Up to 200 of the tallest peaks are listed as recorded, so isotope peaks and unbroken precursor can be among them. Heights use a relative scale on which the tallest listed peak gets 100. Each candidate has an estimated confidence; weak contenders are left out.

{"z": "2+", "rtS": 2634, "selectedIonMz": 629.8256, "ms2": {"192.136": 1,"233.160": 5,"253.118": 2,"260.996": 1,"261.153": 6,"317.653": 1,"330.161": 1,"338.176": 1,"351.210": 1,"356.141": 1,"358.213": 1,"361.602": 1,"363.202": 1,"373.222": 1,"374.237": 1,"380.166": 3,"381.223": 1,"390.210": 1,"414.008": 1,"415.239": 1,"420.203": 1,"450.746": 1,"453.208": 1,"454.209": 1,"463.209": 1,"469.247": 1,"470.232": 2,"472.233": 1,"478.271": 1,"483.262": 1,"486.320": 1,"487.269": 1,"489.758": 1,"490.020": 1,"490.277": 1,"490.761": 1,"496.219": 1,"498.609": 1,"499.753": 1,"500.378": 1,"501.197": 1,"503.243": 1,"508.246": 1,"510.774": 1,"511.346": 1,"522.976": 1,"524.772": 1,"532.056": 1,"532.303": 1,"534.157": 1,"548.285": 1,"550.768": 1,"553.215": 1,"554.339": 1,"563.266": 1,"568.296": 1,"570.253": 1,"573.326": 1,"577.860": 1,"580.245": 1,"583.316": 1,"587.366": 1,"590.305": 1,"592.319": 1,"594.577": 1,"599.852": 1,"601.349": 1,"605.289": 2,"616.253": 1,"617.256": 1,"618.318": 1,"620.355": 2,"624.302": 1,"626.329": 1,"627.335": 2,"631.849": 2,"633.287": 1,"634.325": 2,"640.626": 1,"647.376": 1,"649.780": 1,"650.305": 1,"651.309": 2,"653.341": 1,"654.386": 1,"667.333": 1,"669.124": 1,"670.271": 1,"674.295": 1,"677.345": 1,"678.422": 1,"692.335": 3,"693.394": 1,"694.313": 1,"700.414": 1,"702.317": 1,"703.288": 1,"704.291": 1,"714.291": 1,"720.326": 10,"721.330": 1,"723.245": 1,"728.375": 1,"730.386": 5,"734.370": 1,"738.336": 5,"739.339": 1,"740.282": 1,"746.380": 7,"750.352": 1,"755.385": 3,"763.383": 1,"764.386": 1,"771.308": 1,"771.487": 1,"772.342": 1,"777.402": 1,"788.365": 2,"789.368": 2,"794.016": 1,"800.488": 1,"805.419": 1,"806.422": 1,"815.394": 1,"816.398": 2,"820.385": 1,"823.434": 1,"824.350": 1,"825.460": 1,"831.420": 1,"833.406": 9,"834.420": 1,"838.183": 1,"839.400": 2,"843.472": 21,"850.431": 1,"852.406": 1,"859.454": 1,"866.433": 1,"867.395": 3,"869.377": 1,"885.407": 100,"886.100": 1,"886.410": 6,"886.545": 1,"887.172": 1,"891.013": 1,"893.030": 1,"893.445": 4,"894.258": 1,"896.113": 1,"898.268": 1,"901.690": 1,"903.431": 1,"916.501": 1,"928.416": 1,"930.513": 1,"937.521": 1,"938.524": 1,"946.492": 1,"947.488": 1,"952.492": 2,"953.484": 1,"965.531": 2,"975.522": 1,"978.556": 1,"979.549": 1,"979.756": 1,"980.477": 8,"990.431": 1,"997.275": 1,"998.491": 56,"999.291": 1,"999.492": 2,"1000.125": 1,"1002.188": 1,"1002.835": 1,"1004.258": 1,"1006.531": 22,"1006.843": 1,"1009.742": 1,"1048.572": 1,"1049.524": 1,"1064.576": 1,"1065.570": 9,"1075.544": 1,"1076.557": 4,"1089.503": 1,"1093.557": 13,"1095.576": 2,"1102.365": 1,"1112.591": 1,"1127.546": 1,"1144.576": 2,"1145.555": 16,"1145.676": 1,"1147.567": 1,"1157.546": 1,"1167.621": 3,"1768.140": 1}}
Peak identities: 1145.555 (y10), 261.153 (b2), 374.237 (b3), 651.309 (b6), 788.365 (b7), 885.407 (b8), 998.491 (b9), 499.753 (b9++), 1127.546 (b10), 590.305 (y5-H2O), 677.345 (y6-H2O), 633.287 (b6-H2O), 867.395 (b8-H2O), 980.477 (b9-H2O), 233.160 (a2), 789.368 (b7 M+1), 886.410 (b8 M+1), 999.492 (b9 M+1)
Best match: IFLSCSHPLEL, probability 0.90 or LFLPRTDYSF, probability 0.05
PTMs: none
Elemental formula: C58H91N13O16S
Theoretical neutral mass: 1257.6427 Da
Share of listed intensity explained: 47%
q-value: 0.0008
Source protein: Microtubule-actin cross-linking factor 1, isoforms 1/2/3/4/5 (MACF1, Q9UPN3)
Taxon: Homo sapiens
Neutral mass: 1257.637 Da
Residues whose order the peaks leave open: S4-S6

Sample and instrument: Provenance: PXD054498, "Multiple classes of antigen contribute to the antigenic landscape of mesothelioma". This sample is of Homo sapiens origin. Sample details: material: pleural effusion cells; clinical group: epithelioid malignant pleural mesothelioma; extract: HLA class I peptides (W6/32 immunoprecipitation). Prep note: protease digestion skipped. Mass spectrometer: Bruker Daltonics timsTOF series.